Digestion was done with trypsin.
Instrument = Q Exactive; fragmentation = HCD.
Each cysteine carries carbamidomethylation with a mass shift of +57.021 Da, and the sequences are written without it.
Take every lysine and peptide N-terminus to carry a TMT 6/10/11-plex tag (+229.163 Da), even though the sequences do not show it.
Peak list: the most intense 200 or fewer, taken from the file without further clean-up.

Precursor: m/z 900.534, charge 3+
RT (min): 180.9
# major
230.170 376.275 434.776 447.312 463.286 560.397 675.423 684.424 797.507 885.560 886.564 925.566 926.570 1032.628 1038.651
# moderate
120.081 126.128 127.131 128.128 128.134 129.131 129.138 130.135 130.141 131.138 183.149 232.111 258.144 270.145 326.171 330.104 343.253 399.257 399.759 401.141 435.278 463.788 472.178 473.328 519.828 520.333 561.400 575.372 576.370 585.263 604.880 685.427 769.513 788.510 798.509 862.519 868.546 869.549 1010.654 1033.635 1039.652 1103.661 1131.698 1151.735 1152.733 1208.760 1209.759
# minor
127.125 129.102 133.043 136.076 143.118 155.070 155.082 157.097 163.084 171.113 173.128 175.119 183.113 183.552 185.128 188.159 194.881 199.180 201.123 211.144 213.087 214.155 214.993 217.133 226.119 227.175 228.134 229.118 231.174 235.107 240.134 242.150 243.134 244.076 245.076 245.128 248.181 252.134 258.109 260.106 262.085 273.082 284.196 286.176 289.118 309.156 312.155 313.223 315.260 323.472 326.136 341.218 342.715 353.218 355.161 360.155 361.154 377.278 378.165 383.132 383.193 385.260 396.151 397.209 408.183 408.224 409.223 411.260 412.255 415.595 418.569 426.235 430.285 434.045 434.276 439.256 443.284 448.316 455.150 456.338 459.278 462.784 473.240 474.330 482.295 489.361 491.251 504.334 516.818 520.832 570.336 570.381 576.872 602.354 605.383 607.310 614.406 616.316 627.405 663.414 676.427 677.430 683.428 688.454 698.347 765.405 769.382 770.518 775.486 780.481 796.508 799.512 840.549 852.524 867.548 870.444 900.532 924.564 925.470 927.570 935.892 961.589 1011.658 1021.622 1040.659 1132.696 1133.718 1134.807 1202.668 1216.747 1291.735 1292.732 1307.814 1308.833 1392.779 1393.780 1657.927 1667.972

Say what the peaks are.
376.275 y1
447.312 y2
560.397 y3
675.423 y4
788.510 y5
885.560 y6
443.284 y6^2
1032.628 y7
516.818 y7^2
1131.698 y8
1291.735 y9
1392.779 y10
343.253 b1
456.338 b2
570.381 b3
627.405 b4
684.424 b5
797.507 b6
868.546 b7
925.566 b8
1038.651 b9
1151.735 b10
1208.760 b11
1307.814 b12
1667.972 b15
430.285 y2-NH3
867.548 y6-H2O
434.276 y6-H2O^2
780.481 b6-NH3
1021.622 b9-NH3
1133.718 b10-H2O
315.260 a1
769.513 a6
840.549 a7
1010.654 a9
900.532 precursor^3
129.102 int(GV-CO)
143.118 int(GI-CO)
157.097 int(GV)
171.113 int(GI)
173.128 int(VT-CO)
183.113 int(VT-H2O)
183.149 int(PI-CO)
185.128 int(IA)
199.180 int(LI-CO)
201.123 int(VT)
211.144 int(PI)
217.133 int(FP-CO)
227.175 int(LI)
228.134 int(IN)
229.118 int(ID)
232.111 int(CV-CO)
240.134 int(GVT-H2O)
242.150 int(GIA)
244.076 int(TC-H2O)
245.128 int(FP)
258.144 int(GVT)
260.106 int(CV)
262.085 int(TC)
284.196 int(GLI)
326.171 int(PID)
341.218 int(GLIG)
361.154 int(VTC)
439.256 int(PIDL)
473.240 int(FPID)
120.081 imm. F
133.043 imm. C(cam)
230.170 tag ion
126.128 tag reporter
127.125 tag reporter
127.131 tag reporter
128.128 tag reporter
128.134 tag reporter
129.131 tag reporter
129.138 tag reporter
130.135 tag reporter
130.141 tag reporter
131.138 tag reporter
231.174 tag ion isotope
377.278 y1 isotope
448.316 y2 isotope
561.400 y3 isotope
676.427 y4 isotope
677.430 y4 2nd isotope
685.427 b5 isotope
770.518 a6 isotope
798.509 b6 isotope
799.512 b6 2nd isotope
869.549 b7 isotope
886.564 y6 isotope
926.570 b8 isotope
927.570 b8 2nd isotope
1011.658 a9 isotope
1033.635 y7 isotope
1039.652 b9 isotope
1040.659 b9 2nd isotope
1132.696 y8 isotope
1152.733 b10 isotope
1209.759 b11 isotope
1292.732 y9 isotope
1393.780 y10 isotope

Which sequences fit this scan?
LINGGIAGLIGVTCVFPIDLAK
How sure: very strong

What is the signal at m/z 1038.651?
The m/z 1038.651 peak is b9, meaning the first 9 residues (LINGGIAGL), charge 1+.

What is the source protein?
Mitochondrial glutamate carrier 1 (SLC25A22, Q9H936), residues 12 to 33.

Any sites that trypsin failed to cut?
It has none.